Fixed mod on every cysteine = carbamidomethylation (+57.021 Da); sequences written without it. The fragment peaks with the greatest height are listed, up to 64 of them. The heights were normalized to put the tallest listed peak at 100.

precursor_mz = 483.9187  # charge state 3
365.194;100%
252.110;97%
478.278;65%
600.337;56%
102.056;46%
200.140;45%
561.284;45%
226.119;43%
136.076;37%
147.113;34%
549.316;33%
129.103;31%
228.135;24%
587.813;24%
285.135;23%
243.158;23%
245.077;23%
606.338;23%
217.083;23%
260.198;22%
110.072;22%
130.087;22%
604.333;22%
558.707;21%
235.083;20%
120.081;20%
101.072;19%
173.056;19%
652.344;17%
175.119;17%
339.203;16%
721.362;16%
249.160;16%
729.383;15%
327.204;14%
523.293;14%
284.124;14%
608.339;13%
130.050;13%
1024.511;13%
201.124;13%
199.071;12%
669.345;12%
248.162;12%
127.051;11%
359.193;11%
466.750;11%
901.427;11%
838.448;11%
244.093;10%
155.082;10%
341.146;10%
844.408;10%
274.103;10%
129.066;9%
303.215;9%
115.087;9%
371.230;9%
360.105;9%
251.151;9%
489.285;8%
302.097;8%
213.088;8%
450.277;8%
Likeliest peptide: NHILAGN[Deamidated]EDPQLK
Confidence: confident, 99%
Alternative assignments: none in contention
Modifications: deamidation on N7
Formula: C62H100N18O22
Precursor error: +5.7 ppm
Explained intensity: 62%
Taxon: Homo sapiens
Order not fixed by the main ion series: N1-H2, P10-Q11
Peaks accounted for: 101.072 [immonium Q] | 102.056 [immonium E] | 110.072 [immonium H] | 129.066 [int. AG] | 129.103 [y1-H2O] | 130.087 [y1-NH3] | 147.113 [y1] | 173.056 [int. GN[Deamidated]] | 213.088 [int. DP] | 217.083 [int. N[Deamidated]E-CO] | 226.119 [int. PQ] | 235.083 [b2-NH3] | 243.158 [y4++] | 244.093 [int. AGN[Deamidated]] | 245.077 [int. N[Deamidated]E] | 251.151 [int. HI] | 252.110 [b2] | 260.198 [y2] | 302.097 [int. GN[Deamidated]E] | 339.203 [int. PQL] | 341.146 [int. DPQ] | 360.105 [int. N[Deamidated]ED] | 365.194 [b3] | 371.230 [y3-NH3] | 478.278 [b4] | 549.316 [b5] | 600.337 [y5] | 606.338 [b6] | 721.362 [b7] | 729.383 [y6] | 844.408 [y7] | 901.427 [y8]

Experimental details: The sample is from Homo sapiens. Sample details: material: colorectal tissue, microdissected cells (FFPE); clinical group: adenoma. The digestion used trypsin. Fragmentation type: HCD.